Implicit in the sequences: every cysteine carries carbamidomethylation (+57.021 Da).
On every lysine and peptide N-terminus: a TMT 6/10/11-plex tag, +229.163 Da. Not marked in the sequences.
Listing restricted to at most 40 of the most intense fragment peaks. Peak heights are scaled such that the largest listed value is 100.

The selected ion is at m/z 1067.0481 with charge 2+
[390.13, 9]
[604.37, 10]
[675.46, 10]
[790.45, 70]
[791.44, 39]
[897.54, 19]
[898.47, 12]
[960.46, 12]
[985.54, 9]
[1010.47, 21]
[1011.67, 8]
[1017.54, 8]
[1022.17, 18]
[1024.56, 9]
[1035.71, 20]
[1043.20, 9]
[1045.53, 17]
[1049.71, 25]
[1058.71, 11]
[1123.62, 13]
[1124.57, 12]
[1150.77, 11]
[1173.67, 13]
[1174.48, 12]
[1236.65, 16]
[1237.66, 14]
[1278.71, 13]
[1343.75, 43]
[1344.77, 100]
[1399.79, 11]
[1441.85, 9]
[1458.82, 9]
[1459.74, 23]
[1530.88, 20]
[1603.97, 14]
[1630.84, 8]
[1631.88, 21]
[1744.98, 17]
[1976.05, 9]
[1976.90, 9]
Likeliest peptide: CLTADGLYLYTTNSVGR
Certainty: very strong, 99%
Mods: only the fixed ones; Chemical formula: C90[13C]4H150N23[15N]O30S; Calculated monoisotopic mass: 2132.0775 Da; Matched intensity: 48%; Bond coverage: 9 of 16; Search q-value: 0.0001; From protein: Isoform 5 of Probable E3 ubiquitin-protein ligase HECTD4 (HECTD4, Q9Y4D8-5); Taxon: Homo sapiens; Precursor neutral mass: 2132.082 Da
Fragment annotation: b1 at 390.13 | b3 at 604.37 | b4 at 675.46 | b5 at 790.45 | b5 isotope at 791.44 | y8 at 897.54 | y8 isotope at 898.47 | b7 at 960.46 | y9 at 1010.47 | b8 at 1123.62 | b8 isotope at 1124.57 | y10 at 1173.67 | y10 isotope at 1174.48 | b9 at 1236.65 | b9 isotope at 1237.66 | y12 at 1343.75 | b10 at 1399.79 | y13 at 1458.82 | y15 at 1630.84

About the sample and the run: Sample organism: Homo sapiens. The sample: run type: fraction series; strain: Jurkat; material: cells; health: T-cell acute lymphoblastic leukemia cell line; time: 4 hours; tmt channels: vehicle (DMSO) x3, ALV1 1 µM, ALV2 1 µM; fraction: 14. Protein cleavage by trypsin. For these measurements the instrument was Orbitrap Fusion Lumos and fragmentation was done by CID. Low-resolution MS/MS; allow 0.5 m/z on fragment masses.